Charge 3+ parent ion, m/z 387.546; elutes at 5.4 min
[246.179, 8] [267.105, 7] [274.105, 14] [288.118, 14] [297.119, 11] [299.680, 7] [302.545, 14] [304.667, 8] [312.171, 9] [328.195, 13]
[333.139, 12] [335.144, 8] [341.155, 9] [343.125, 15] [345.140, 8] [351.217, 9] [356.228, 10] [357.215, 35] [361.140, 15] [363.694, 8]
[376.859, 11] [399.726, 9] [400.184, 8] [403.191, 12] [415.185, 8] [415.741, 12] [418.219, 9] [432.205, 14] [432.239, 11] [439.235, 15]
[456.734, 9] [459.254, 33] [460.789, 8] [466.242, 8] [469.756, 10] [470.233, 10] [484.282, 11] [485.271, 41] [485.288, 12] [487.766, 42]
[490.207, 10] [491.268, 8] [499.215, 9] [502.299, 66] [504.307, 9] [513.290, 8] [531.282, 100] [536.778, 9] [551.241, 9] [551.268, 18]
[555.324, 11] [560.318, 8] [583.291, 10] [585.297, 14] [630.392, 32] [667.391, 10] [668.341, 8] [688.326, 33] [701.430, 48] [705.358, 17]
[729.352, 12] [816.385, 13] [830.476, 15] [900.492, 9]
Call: VSGSEAKQQVK - secure, 99%
Mods: none | Molecular formula: C48H85N15O18 | Calculated monoisotopic mass: 1159.6197 Da | Backbone bonds with an ion: 8 of 10 | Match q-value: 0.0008 | From protein: Alpha-1,4 glucan phosphorylase (LOC101506144, A0A1S2XHJ1) | Protein positions: 68-78 | Protein's organism: Cicer arietinum | Precursor neutral mass: 1159.616 Da | Termini: one end was not made by the enzyme | Stretches of unproven order: V10-K11
What each peak is: {"y2": 246.18, "y4": 502.30, "y5": 630.39, "y6": 701.43, "y6(2+)": 351.22, "y7": 830.48, "y7(2+)": 415.74, "y8(2+)": 459.25, "y9(2+)": 487.77, "y10(2+)": 531.28, "y3-H2O": 356.23, "y3-NH3": 357.22, "y4-NH3": 485.27, "y8-NH3": 900.49, "internal-GSE": 274.11, "internal-SEA": 288.12, "internal-AKQ": 328.20, "internal-GSEA": 345.14}

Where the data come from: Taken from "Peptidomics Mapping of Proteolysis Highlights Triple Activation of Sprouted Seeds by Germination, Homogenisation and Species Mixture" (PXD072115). The peptides were measured on timsTOF Pro.